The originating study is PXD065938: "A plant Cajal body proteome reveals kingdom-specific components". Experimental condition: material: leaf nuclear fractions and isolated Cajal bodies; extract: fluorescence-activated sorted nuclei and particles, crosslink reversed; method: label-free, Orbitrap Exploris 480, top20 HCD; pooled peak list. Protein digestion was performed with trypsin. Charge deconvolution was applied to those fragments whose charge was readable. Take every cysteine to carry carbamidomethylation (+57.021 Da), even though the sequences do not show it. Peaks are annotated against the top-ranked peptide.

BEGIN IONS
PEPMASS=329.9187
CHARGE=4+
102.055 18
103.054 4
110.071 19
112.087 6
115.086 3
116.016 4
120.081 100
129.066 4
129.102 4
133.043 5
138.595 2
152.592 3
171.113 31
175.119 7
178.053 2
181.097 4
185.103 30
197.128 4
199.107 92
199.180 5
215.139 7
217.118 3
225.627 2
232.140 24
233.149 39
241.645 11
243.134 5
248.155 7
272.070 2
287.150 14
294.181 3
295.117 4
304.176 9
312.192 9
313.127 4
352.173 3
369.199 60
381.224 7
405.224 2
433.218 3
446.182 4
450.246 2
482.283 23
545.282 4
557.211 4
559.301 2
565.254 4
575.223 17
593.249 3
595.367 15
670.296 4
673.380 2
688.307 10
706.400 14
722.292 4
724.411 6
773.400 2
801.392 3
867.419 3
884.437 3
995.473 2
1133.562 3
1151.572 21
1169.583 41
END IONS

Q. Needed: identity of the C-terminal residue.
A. Arginine (R)

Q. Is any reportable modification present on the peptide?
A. No modifications to list.

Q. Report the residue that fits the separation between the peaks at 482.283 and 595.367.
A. The spacing comes out at 113.084. That corresponds to leucine or isoleucine (L/I), residue mass 113.084.

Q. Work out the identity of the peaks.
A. 175.119 = y1 | 232.140 = y2 | 369.199 = y3 | 185.103 = y3++ | 482.283 = y4 | 241.645 = y4++ | 595.367 = y5 | 724.411 = y6 | 884.437 = y7 | 1169.583 = y9 | 304.176 = b2 | 152.592 = b2++ | 433.218 = b3 | 593.249 = b4 | 722.292 = b5 | 352.173 = y3-NH3 | 706.400 = y6-H2O | 867.419 = y7-NH3 | 995.473 = y8-H2O | 1151.572 = y9-H2O | 287.150 = b2-NH3 | 405.224 = a3 | 565.254 = a4 | 215.139 = internal-EL-CO | 243.134 = internal-EL | 446.182 = internal-REC | 575.223 = internal-RECE | 102.055 = imm(E) | 110.071 = imm(H) | 112.087 = imm(R-NH3) | 120.081 = imm(F) | 133.043 = imm(C(cam))

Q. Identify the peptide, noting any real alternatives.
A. FRECELIHGR (near certain, 99%)